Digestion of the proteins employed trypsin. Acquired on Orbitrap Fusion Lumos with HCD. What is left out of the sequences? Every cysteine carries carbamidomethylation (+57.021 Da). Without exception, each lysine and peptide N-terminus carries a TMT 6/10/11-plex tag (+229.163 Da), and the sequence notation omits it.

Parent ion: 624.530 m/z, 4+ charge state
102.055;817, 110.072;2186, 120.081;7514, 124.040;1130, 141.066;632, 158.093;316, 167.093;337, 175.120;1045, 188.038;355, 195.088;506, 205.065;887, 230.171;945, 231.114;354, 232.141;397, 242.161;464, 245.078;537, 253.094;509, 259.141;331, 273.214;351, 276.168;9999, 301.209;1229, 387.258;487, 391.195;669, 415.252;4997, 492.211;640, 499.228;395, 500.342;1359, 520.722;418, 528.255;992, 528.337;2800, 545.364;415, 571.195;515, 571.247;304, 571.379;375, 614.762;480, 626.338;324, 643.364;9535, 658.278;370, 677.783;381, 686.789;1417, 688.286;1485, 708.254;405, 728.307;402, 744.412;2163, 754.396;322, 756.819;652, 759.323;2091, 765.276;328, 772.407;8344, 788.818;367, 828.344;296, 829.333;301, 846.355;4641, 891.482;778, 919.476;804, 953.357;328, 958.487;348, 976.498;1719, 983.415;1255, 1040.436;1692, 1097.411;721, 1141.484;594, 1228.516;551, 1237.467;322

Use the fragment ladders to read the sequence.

The precursor has m/z 624.530 and charge 4+, which gives a neutral mass of 2494.091 Da.

The y-ion series, read from the C-terminus, with a start of 19.018 (water plus a proton):
y1 175.120: +156.102 = R
y2 276.168: +101.048 = T
y3 391.195: +115.027 = D
y4 528.255: +137.060 = H
y5 688.286: +160.031 = C(+57.02)
y6 759.323: +71.037 = A
y7 846.355: +87.032 = S
y8 983.415: +137.060 = H
y9 1040.436: +57.021 = G
y10 1141.484: +101.048 = T
y11 1228.516: +87.032 = S
From the last y ion to the intact peptide (MH+): 1266.58 = residues left unassigned

b series, reading in from the N-terminus, initial value a proton (1.007):
b1 301.209: +300.202 = A with the terminal +229.16
b2 415.252: +114.043 = N
b3 528.337: +113.085 = L/I
b4 643.364: +115.027 = D
b5 772.407: +129.043 = E
b6 919.476: +147.069 = F
b7 976.498: +57.022 = G

b 976.498 plus y 1228.516 differs from the neutral mass plus two protons by 291.09 = residues left unassigned

These steps get as far as ANLDEFG<291.09>STGHSACHDTR, leaving the gaps open. Read L as L or I.

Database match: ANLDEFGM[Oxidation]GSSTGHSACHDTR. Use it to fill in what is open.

The gap of 291.09 is M[Oxidation]GS, calculated 291.089.
The peptide's calculated mass is 2494.080 Da.

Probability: 0.99
Peak labels: 102.055 (imm(E)), 110.072 (imm(H)), 120.081 (imm(F)), 158.093 (y1-NH3), 167.093 (internal-GH-CO), 175.120 (y1), 195.088 (internal-GH), 205.065 (internal-GM[Oxidation]), 230.171 (whole tag), 245.078 (internal-DE), 253.094 (internal-HD), 259.141 (y2-NH3), 273.214 (a1), 276.168 (y2), 301.209 (b1), 387.258 (a2), 391.195 (y3), 415.252 (b2), 492.211 (y8++), 500.342 (a3), 520.722 (y9++), 528.255 (y4), 528.337 (b3), 571.247 (y10++), 614.762 (y11++), 626.338 (b4-NH3), 643.364 (b4), 658.278 (y12++), 677.783 (y13-H2O++), 686.789 (y13++), 688.286 (y5), 744.412 (a5), 754.396 (b5-H2O), 756.819 (y15-CH4SO++), 759.323 (y6), 772.407 (b5), 788.818 (y15++), 828.344 (y7-H2O), 829.333 (y7-NH3), 846.355 (y7), 891.482 (a6), 919.476 (b6), 958.487 (b7-H2O), 976.498 (b7), 983.415 (y8), 1040.436 (y9), 1141.484 (y10), 1228.516 (y11)